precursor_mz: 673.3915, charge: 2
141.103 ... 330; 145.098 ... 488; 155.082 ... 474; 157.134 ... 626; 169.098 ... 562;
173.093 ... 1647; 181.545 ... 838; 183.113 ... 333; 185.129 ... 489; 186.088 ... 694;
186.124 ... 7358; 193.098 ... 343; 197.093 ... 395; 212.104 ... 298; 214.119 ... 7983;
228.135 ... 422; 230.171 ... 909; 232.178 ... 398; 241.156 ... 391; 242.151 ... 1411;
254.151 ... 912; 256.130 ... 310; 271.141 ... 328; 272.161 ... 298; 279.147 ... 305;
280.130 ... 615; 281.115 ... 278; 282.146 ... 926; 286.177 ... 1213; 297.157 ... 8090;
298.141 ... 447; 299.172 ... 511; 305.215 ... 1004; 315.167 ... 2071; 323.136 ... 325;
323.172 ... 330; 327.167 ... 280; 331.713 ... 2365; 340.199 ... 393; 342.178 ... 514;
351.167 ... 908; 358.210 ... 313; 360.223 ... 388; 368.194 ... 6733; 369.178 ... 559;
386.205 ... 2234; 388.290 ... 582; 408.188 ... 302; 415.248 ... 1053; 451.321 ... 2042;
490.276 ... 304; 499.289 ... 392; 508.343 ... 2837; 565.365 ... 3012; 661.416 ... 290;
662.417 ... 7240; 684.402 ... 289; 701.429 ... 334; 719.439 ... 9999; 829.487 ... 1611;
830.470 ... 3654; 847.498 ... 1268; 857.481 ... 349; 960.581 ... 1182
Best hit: NVTAIQGPGGK[TMTpro]
Match confidence: near certain, 99%
Elemental formula: C52[13C]7H101N15[15N]2O18; Calculated mass: 1344.7686 Da; Mass error: -0.1 ppm; Explained intensity: 82%; Bond coverage: 9 of 10; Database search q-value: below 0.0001; Stretches of unproven order: N1-V2
Peak assignments:
internal TA-CO	145.098
internal GP	155.082
internal AI-CO	157.134
internal TA	173.093
internal AI	185.129
internal QG	186.088
a2	186.124
b2-NH3	197.093
internal GPG	212.104
b2	214.119
internal IQ	242.151
internal VTA-H2O	254.151
internal VTA	272.161
internal TAI	286.177
b3-H2O	297.157
b3-NH3	298.141
internal IQG	299.172
tag ion	305.215
b3	315.167
a4	358.210
y5++	360.223
b4-H2O	368.194
b4-NH3	369.178
b4	386.205
y1	451.321
b5	499.289
y2	508.343
y3	565.365
y4	662.417
y5	719.439
y6-NH3	830.470
y6	847.498
y7	960.581

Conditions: Species: Mus musculus. The sample: strain: Ts65Dn x B6C3F1 offspring; material: cerebral cortex synaptic fraction; extract: Triton-insoluble synaptic fraction. Enzyme used for proteolysis: trypsin. The peptides were measured on Orbitrap Fusion.